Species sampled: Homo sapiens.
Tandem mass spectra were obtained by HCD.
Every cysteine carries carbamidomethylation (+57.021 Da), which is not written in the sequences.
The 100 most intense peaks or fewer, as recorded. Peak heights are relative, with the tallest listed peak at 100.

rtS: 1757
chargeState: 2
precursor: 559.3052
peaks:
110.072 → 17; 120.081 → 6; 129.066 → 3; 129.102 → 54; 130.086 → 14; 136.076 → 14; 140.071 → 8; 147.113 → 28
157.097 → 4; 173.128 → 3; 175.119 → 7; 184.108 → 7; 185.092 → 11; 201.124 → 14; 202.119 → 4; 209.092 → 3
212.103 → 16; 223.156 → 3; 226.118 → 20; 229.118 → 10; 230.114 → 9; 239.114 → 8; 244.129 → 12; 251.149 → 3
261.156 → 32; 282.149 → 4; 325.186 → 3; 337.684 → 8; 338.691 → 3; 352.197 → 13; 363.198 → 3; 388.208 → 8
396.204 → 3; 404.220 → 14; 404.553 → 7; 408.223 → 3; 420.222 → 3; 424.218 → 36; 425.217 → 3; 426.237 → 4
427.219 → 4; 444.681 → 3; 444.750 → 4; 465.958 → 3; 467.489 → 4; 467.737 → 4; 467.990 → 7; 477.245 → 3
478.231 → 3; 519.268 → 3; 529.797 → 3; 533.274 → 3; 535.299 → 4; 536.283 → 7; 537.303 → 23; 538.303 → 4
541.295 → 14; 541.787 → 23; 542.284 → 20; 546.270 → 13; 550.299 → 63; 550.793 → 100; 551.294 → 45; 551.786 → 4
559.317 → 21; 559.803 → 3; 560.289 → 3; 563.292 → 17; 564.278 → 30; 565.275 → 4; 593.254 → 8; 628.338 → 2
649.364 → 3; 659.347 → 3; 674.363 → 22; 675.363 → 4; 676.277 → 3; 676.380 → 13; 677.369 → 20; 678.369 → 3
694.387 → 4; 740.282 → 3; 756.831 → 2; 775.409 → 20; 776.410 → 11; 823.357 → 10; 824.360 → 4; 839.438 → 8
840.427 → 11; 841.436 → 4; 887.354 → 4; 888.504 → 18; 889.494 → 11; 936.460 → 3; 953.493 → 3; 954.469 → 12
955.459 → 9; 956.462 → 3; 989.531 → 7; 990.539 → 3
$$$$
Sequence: QTLTHIYNK
How sure: almost certain
Alternative assignments: none close
Matched intensity: 64%
From protein: UDP-glucose:glycoprotein glucosyltransferase 1 (UGGT1, Q9NYU2)
Location: 569-577
Measured neutral mass: 1116.596 Da
Stretches of unproven order: none
Marked peaks:
y1	147.113
y2	261.156
y3	424.218
y4	537.303
y5	674.363
y5++	337.684
y6	775.409
y6++	388.208
y7++	444.750
y8	989.531
b2	230.114
b6	694.387
y1-H2O	129.102
y1-NH3	130.086
y2-NH3	244.129
b2-H2O	212.103
b3-H2O	325.186
b4-H2O	426.237
b4-NH3	427.219
b5-H2O	563.292
b5-NH3	564.278
b5-H2O++	282.149
b6-H2O	676.380
b7-H2O	839.438
b7-NH3	840.427
b7-H2O++	420.222
b8-NH3	954.469
b8-H2O++	477.245
a2	202.119
parent-H2O++	550.299
parent-NH3++	550.793
internal HI-CO	223.156
internal TH	239.114
internal HI	251.149
internal LTH	352.197
immonium H	110.072
immonium Y	136.076
y4 isotope	538.303
parent-NH3++ isotope	551.294
y5 isotope	675.363
y6 isotope	776.410
b7-NH3 isotope	841.436
y8 isotope	990.539